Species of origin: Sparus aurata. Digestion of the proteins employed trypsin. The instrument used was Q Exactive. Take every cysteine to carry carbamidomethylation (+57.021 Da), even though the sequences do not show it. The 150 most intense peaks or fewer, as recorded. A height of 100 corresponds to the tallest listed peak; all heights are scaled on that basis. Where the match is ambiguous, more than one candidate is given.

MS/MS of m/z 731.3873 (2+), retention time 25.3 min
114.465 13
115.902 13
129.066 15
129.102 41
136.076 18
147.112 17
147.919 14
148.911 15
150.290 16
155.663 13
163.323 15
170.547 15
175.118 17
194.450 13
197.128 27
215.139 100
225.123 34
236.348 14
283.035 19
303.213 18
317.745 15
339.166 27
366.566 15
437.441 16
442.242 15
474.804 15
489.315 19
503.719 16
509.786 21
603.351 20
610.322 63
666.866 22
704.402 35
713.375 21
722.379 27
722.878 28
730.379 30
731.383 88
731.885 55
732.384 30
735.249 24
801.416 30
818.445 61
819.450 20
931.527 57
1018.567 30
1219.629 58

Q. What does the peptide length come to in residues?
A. The peptide is 14 residues long.

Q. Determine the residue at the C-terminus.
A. K = lysine.

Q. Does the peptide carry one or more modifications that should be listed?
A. Negative.

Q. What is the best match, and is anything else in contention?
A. ELGGSSLNTNSVRK
Confidence in the match: almost certain

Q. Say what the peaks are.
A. y1-H2O = 129.10; y1 = 147.11; a2 = 215.14; b2-H2O = 225.12; y2 = 303.21; b4-H2O = 339.17; y4 = 489.32; y9^2+ = 509.79; y5 = 603.35; y12^2+ = 610.32; y13^2+ = 666.87; y6 = 704.40; p-H2O^2+ = 722.38; p-NH3^2+ = 722.88; p^2+ = 731.38; p^2+ isotope = 731.89; p^2+ 2nd isotope = 732.38; y7-NH3 = 801.42; y7 = 818.45; y7 isotope = 819.45; y8 = 931.53; y9 = 1018.57; y12 = 1219.63